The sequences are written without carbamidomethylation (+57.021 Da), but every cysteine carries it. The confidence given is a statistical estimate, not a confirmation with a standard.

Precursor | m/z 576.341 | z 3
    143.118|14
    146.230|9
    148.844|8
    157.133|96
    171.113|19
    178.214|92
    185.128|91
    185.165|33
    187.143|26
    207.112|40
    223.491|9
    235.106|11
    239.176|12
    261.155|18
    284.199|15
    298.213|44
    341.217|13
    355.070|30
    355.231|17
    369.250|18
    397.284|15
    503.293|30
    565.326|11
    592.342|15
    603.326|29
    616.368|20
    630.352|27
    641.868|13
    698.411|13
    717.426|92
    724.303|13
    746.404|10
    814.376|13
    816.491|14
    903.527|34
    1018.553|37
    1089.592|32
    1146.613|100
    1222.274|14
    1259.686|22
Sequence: ALLAVIGADSVTLK(+114.04)NK
How sure: 98%
Chemical formula: C76H135N21O24
Share of listed intensity explained: 63%
Bond coverage: 12 of 15
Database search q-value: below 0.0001
Order taken from the database: A1-L2, T12-L13, N15-K16
Assignments:
    143.118|14 internal AV-CO
    146.230|9 ?
    148.844|8 ?
    157.133|96 a2
    171.113|19 internal AV
    178.214|92 ?
    185.128|91 b2
    185.165|33 ?
    187.143|26 ?
    207.112|40 ?
    223.491|9 ?
    235.106|11 ?
    239.176|12 ?
    261.155|18 y2
    284.199|15 internal LAV
    298.213|44 b3
    341.217|13 internal AVIG
    355.070|30 ?
    355.231|17 ?
    369.250|18 b4
    397.284|15 internal LLAV
    503.293|30 y3
    565.326|11 ?
    592.342|15 ?
    603.326|29 ?
    616.368|20 ?
    630.352|27 y11++
    641.868|13 ?
    698.411|13 ?
    717.426|92 y5
    724.303|13 ?
    746.404|10 ?
    814.376|13 ?
    816.491|14 y6
    903.527|34 y7
    1018.553|37 y8
    1089.592|32 y9
    1146.613|100 y10
    1222.274|14 ?
    1259.686|22 y11

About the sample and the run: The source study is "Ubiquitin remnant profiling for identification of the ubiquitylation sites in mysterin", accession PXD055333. The origin of the sample is Homo sapiens. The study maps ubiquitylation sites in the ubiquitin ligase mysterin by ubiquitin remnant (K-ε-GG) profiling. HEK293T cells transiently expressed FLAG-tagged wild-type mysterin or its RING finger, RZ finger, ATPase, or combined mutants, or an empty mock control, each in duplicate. The sample: strain: HEK293T; material: cells; genotype: mysterin ATPase mutant (K2426A/K2775A) overexpression; extract: K-ε-GG ubiquitin remnant peptide enrichment. Proteins were digested with trypsin. Instrument and fragmentation method: Orbitrap Fusion Lumos, HCD.